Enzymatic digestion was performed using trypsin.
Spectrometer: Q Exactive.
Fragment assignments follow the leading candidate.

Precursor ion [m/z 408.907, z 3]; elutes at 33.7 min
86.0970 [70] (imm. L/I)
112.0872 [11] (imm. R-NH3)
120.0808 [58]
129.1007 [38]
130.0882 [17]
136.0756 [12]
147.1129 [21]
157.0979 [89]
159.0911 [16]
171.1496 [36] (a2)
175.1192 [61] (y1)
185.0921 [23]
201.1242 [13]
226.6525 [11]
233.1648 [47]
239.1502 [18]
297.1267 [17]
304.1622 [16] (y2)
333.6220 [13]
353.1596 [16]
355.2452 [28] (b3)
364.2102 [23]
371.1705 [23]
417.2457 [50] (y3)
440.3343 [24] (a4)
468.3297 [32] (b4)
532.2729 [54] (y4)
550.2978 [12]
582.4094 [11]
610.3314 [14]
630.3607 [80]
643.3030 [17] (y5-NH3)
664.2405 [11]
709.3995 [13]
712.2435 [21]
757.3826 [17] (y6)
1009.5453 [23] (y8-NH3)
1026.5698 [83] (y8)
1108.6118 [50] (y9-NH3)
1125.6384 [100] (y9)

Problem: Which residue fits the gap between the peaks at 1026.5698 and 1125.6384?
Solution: Difference 99.0686, in line with valine (V) (residue mass 99.0684).

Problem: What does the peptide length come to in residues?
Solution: 10 amino acid residues.

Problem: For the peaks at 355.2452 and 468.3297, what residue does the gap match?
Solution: The separation is 113.0845, consistent with leucine or isoleucine (L/I) at residue mass 113.0841.

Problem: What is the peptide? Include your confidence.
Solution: VVRIPQDLER
Chance of being right: 99%

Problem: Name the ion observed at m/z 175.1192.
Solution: The peak at m/z 175.1192 is assigned to y1, which represents the last residue (R), charge 1+.

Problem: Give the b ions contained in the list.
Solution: b3 and b4.

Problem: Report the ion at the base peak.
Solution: m/z 1125.6384, ion y9, the last 9 residues (VRIPQDLER), charge 1+.

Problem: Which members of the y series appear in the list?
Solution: y1, y2, y3, y4, y6, y8 and y9.